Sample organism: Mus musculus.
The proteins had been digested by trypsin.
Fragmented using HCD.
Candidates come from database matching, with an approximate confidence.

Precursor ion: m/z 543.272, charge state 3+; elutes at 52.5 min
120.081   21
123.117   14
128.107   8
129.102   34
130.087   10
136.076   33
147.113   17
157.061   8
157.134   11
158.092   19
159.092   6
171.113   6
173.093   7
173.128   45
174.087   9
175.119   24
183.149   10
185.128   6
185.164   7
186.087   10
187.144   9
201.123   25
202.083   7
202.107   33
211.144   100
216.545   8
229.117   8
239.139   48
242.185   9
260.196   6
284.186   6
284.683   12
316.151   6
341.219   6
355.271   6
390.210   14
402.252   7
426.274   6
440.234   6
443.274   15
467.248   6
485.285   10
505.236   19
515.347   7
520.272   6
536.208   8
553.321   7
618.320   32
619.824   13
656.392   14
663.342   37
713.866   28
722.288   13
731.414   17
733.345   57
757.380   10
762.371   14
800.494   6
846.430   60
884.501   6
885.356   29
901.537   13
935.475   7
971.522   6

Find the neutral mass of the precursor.
The m/z less the proton mass (1.00728), all multiplied by 3, is 1626.794 Da.

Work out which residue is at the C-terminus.
The residue is arginine (R).

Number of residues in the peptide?
It contains 13 residues.

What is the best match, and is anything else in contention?
NSTSFRPYC[Carbamidomethyl]LLNR
Reliability: 99%

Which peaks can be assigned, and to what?
imm. F at 120.081; imm. Y at 136.076; y1-NH3 at 158.092; a2 at 174.087; y1 at 175.119; b2 at 202.083; internal-LLN at 341.219; y9++ at 619.824; y10++ at 663.342; y11++ at 713.866; y12++ at 757.380; y7 at 935.475